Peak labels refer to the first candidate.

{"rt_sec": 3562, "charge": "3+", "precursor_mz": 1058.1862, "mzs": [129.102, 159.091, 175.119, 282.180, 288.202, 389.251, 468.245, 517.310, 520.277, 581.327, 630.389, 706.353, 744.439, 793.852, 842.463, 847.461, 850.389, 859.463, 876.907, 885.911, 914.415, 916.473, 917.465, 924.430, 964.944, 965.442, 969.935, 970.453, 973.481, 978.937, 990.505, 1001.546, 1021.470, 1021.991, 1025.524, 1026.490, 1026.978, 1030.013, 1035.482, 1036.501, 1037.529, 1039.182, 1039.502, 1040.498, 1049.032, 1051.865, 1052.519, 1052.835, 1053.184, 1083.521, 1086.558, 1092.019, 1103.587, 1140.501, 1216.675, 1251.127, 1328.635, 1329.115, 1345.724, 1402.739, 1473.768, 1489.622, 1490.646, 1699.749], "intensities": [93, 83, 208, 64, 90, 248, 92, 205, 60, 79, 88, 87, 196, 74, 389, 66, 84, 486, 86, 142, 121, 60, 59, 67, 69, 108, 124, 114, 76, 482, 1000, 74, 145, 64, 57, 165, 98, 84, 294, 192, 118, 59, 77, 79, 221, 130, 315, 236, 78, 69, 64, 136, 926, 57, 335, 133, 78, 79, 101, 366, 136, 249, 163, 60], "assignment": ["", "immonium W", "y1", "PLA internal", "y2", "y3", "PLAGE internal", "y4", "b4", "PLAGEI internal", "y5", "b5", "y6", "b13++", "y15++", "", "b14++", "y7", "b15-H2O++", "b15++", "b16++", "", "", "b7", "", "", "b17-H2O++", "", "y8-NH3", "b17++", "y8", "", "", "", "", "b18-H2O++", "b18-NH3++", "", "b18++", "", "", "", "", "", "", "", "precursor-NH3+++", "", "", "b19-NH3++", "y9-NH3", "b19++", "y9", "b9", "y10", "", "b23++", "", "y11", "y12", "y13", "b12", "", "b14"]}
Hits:
  YKVEWSMSEDFSPLAGEIIMDNLQTLR | 99%
Modified residues: none | Formula: C141H218N34O45S2 | Theoretical neutral mass: 3171.5257 Da | Error: +3.5 ppm | Bonds covered: 19 of 26 | Neutral mass: 3171.537 Da | Residues the ladder does not order: Y1-E4, S6-M7, S8-E9, D10-S12

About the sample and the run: Recorded for this sample: run type: standard. Method used for fragmentation: HCD. The peptides are synthetic standards.